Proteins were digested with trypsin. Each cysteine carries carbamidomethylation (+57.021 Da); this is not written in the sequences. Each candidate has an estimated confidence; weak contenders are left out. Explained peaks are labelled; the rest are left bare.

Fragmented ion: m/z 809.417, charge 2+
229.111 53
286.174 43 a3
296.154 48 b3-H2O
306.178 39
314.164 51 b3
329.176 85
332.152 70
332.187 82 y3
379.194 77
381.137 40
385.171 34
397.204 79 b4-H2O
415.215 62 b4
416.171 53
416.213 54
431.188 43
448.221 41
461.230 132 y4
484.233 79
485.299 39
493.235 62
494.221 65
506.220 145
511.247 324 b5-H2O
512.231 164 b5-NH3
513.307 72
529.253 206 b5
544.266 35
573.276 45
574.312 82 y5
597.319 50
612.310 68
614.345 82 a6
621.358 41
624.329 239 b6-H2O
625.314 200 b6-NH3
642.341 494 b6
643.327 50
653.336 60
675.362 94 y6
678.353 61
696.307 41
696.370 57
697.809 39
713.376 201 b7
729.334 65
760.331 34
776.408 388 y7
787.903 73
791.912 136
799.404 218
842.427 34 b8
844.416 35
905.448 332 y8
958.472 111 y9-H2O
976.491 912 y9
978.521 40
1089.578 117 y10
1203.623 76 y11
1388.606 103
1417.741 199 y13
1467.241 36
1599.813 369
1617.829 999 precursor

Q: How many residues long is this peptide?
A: The peptide is 15 residues long.

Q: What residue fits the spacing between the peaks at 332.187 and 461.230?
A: The interval measures 129.043 and matches glutamate (E), residue mass 129.043.

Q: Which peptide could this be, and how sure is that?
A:
1. EALTNIAETTLENAK [99%]